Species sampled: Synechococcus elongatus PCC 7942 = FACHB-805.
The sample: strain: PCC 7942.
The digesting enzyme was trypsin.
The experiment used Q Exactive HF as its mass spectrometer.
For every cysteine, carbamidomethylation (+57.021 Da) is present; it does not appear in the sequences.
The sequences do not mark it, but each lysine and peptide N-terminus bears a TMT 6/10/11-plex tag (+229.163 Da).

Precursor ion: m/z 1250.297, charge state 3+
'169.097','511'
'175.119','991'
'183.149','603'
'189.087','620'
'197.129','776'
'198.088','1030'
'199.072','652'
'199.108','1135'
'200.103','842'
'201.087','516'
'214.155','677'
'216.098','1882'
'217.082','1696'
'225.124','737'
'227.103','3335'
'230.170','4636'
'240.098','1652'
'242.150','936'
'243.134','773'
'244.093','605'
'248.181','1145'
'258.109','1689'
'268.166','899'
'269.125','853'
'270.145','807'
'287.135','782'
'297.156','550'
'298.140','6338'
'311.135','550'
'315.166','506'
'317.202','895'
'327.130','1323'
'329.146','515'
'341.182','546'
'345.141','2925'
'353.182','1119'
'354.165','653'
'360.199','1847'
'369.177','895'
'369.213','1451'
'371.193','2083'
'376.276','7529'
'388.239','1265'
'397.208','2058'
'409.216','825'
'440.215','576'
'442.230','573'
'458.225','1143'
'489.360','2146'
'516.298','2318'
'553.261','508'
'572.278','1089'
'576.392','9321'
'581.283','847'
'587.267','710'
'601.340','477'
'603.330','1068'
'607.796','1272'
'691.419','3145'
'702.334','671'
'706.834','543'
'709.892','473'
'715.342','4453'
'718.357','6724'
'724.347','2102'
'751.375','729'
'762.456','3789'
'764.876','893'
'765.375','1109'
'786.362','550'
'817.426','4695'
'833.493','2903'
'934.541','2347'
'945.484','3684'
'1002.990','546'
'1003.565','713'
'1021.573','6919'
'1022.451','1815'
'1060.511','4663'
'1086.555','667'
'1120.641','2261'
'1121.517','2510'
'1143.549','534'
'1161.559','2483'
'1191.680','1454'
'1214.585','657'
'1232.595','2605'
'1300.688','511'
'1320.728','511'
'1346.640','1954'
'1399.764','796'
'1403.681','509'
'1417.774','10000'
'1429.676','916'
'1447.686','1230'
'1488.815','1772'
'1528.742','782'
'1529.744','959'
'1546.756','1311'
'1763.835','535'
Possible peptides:
#1 SAQSDVQDTANTVSEQLEQAPEAVSTAADSLK	confident, 99%
Explained intensity: 80% | Bond coverage: 26 of 31 | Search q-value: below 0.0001 | Measured neutral mass: 3747.869 Da
Labelled peaks:
  376.28 y1
  489.36 y2
  576.39 y3
  691.42 y4
  762.46 y5
  833.49 y6
  934.54 y7
  1021.57 y8
  1120.64 y9
  1191.68 y10
  1320.73 y11
  1417.77 y12
  1488.82 y13
  317.20 b1
  388.24 b2
  516.30 b3
  603.33 b4
  718.36 b5
  817.43 b6
  945.48 b7
  1060.51 b8
  1161.56 b9
  1232.60 b10
  1346.64 b11
  1447.69 b12
  1546.76 b13
  1003.57 y8-H2O
  1399.76 y12-H2O
  1143.55 b9-H2O
  1214.59 b10-H2O
  1429.68 b12-H2O
  1528.74 b13-H2O
  169.10 internal-AP
  189.09 internal-ST
  198.09 internal-QS-H2O
  199.07 internal-DT-H2O
  199.11 internal-PE-CO
  200.10 internal-AQ
  201.09 internal-EA
  214.16 internal-QL-CO
  216.10 internal-QS
  217.08 internal-DT
  225.12 internal-LE-H2O
  227.10 internal-PE
  240.10 internal-EQ-H2O
  242.15 internal-QL
  243.13 internal-LE
  244.09 internal-QD
  258.11 internal-EQ
  269.13 internal-AQS-H2O
  287.14 internal-AQS
  297.16 internal-QAP
  298.14 internal-APE
  311.14 internal-EQA-H2O
  315.17 internal-NTV
  327.13 internal-QDT-H2O
  329.15 internal-EQA
  345.14 internal-QDT
  353.18 internal-EQL-H2O
  369.18 internal-APEA
  371.19 internal-EQL
  397.21 internal-PEAV
  442.23 internal-LEQA
  458.23 internal-SEQL
  230.17 cleaved tag
  1529.74 b13-H2O iso1